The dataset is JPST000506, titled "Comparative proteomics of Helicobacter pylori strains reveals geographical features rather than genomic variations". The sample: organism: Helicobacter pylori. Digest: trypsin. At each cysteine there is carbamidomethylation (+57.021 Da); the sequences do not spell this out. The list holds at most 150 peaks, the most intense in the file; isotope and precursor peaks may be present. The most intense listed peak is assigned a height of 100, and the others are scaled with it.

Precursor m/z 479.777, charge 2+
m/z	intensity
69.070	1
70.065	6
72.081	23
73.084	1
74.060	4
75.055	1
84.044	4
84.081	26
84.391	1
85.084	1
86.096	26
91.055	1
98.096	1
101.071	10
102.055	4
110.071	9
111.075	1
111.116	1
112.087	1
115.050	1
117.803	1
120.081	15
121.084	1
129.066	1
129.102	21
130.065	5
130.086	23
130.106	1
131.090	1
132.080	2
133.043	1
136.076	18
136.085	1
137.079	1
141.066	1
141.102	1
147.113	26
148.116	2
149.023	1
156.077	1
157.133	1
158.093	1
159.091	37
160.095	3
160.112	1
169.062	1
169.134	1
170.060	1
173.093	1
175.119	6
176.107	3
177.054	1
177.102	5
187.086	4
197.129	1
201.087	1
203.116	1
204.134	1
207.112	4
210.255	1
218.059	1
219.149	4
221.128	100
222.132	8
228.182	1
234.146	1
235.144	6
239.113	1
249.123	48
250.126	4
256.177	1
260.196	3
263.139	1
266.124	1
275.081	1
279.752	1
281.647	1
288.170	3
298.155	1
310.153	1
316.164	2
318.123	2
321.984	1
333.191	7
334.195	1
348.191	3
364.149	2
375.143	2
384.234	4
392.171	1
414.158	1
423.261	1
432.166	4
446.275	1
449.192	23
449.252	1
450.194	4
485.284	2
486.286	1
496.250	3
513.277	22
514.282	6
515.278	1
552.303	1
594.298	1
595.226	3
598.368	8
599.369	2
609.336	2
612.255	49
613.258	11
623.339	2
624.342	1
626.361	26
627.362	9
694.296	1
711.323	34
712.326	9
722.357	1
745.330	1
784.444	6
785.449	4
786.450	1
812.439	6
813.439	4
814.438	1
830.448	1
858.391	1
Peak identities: 72.081 imm V, 73.084 imm V iso1, 84.044 imm E-H2O, 84.081 imm K-NH3, 85.084 imm K-NH3 iso1, 86.096 imm L/I, 101.071 imm Q, 102.055 imm E, 112.087 imm R-NH3, 129.102 y1-H2O, 130.086 y1-NH3, 130.106 y1-H2O iso1, 131.090 y1-NH3 iso1, 147.113 y1, 148.116 y1 iso1, 159.091 imm W, 160.095 imm W iso1, 228.182 a2, 256.177 b2, 316.164 y2-NH3, 333.191 y2, 334.195 y2 iso1, 384.234 b3, 446.275 y3, 485.284 a4, 486.286 a4 iso1, 496.250 b4-NH3, 513.277 b4, 514.282 b4 iso1, 598.368 a5, 599.369 a5 iso1, 609.336 b5-NH3, 626.361 b5, 627.362 b5 iso1, 784.444 a6, 785.449 a6 iso1, 786.450 a6 iso2, 812.439 b6, 813.439 b6 iso1, 814.438 b6 iso2
What it could be:
1) RVQELWK (probable, 95%)
Monoisotopic mass: 957.5396 Da; Explained intensity: 42%; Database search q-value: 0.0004; Protein match: GTP cyclohydrolase 1 (folE, P56462); Position in protein: 27-33; Taxon: Helicobacter pylori; Residues whose order the peaks leave open: R1-V2